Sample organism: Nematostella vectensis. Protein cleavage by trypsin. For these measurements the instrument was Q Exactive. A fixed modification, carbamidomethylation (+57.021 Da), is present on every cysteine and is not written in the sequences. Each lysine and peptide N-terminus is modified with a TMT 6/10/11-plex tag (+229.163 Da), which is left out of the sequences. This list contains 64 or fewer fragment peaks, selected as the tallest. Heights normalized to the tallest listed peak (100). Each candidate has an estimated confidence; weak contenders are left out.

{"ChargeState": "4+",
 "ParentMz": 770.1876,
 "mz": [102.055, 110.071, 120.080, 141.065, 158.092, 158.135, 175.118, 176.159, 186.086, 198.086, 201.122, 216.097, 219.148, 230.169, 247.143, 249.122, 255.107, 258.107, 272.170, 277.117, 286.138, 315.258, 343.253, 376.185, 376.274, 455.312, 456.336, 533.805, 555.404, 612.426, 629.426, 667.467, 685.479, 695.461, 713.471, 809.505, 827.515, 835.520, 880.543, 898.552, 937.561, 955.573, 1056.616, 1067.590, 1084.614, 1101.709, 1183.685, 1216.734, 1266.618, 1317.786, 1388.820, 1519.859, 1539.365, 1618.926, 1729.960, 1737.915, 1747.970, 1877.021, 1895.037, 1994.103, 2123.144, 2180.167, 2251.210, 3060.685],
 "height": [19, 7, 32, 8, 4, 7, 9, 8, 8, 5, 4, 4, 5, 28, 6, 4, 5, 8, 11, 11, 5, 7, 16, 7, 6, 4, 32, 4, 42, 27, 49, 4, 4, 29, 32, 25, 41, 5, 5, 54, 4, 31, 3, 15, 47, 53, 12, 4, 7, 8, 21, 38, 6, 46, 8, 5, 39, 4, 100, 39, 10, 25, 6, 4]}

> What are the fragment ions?
y12 1895.037
b7 898.552
y5 1101.709
y3 629.426
b9 1084.614
y10 1618.926
b3 555.404
b6 827.515
y11 1747.970
y13 1994.103
y9 1519.859
b5 713.471
immonium F 120.080
b2 456.336
b8 955.573
b5-H2O 695.461
cleaved tag 230.169
b4 612.426
y15 2180.167
b6-H2O 809.505
y8 1388.820
immonium E 102.055
b1 343.253
b9-NH3 1067.590
b10 1183.685
internal FE 277.117
y2 272.170
y14 2123.144
y1 175.118
y7 1317.786
internal NA 186.086
internal AGE 258.107
y11-H2O 1729.960
internal EVF 376.185
a1 315.258
precursor²⁺ 1539.365
internal VF 247.143
y16 2251.210
internal GEV 286.138
internal VF-CO 219.148
b7-H2O 880.543
internal TN-H2O 198.086
b8-H2O 937.561
internal TN 216.097
y1-NH3 158.092
internal FE-CO 249.122
y6 1216.734
y12-H2O 1877.021
a5 685.479
internal KP 455.312
a9 1056.616

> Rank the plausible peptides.
ILVGTNAGEVFEVMATDKDKPR - 99%

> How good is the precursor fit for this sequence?
Theoretical m/z 770.1873; mass error +0.4 ppm.

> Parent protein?
Echinoderm microtubule-associated protein-like 6 (NEMVEDRAFT_v1g83511, A7RIZ6), residues 296 to 317.